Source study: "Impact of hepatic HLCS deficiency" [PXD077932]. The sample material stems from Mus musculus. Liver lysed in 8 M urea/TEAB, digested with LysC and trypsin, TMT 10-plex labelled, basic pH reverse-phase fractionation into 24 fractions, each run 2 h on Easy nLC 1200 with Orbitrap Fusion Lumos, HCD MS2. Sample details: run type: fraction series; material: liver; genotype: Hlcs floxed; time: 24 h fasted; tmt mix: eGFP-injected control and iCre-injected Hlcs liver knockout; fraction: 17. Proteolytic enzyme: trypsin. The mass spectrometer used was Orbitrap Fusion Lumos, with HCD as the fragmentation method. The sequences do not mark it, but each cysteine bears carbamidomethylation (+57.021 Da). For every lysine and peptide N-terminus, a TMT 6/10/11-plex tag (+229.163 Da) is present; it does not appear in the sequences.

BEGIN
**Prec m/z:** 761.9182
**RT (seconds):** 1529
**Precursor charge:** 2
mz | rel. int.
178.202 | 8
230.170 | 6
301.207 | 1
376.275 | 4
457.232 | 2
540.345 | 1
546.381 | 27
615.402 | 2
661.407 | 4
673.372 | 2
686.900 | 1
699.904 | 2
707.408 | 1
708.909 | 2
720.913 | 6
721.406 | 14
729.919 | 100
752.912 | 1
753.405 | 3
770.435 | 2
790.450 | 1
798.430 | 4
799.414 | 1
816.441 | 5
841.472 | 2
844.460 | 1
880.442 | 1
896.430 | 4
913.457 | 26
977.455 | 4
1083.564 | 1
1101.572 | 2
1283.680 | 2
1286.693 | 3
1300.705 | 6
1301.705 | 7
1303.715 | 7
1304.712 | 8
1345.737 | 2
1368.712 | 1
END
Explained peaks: 376.275 -> y1 +K; 546.381 -> y3 +GL; 661.407 -> y4 +N[Deamidated]; 790.450 -> y5 +E; 301.207 -> b1 +A; 977.455 -> b6; 540.345 -> b3-CH4SO; 798.430 -> b5-CH4SO; 913.457 -> b6-CH4SO; 1083.564 -> b8-CH4SO; 729.919 -> precursor-CH4SO(2+); 752.912 -> precursor-H2O(2+); 753.405 -> precursor-NH3(2+); 230.170 -> tag ion
Likeliest peptide: AM[Oxidation]REEN[Deamidated]GLK, 99%
PTMs: oxidation on M2 and deamidation on N6
Molecular formula: C58[13C]8H113N15[15N]2O21S
Precursor mass error: -0.5 ppm
Matched intensity: 66%
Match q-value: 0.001